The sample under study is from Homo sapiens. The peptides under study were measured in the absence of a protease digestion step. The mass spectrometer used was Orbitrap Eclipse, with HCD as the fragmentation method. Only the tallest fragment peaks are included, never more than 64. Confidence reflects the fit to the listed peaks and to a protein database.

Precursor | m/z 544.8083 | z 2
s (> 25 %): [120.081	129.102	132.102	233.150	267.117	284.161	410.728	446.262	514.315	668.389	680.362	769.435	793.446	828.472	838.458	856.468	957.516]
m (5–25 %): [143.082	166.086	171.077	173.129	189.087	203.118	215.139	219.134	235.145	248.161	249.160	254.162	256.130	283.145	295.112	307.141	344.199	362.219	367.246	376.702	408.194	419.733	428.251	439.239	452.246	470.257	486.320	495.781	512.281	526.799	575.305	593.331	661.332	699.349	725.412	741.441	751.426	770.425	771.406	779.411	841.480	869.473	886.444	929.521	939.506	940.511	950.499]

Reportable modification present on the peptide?
No reportable modification.

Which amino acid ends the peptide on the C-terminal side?
L/I, leucine or isoleucine.

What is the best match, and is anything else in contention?
RPLFPGTSTL [confident]

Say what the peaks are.
514.315 [b(4)]; 856.468 [b(8)]; 233.150 [y(2)]; 769.435 [b(7)]; 838.458 [b(8)-H2O]; 668.389 [b(6)]; 120.081 [immonium F]; 957.516 [b(9)]; 132.102 [y(1)]; 828.472 [a(8)]; 486.320 [a(4)]; 575.305 [y(6)]; 741.441 [a(7)]; 929.521 [a(9)]; 751.426 [b(7)-H2O]; 367.246 [b(3)]; 189.087 [int. TS]; 940.511 [b(9)-H2O iso1]; 171.077 [int. TS-H2O]; 939.506 [b(9)-H2O]; 419.733 [b(8)-H2O^2+]; 215.139 [y(2)-H2O]; 256.130 [int. PGT]; 254.162 [b(2)]; 470.257 [b(9)-H2O^2+]

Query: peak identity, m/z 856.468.
m/z 856.468 is labelled b(8), which refers to the first 8 residues (RPLFPGTS), charge 1+.

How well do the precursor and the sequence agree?
Error in ppm: -0.5 (calculated m/z 544.8086).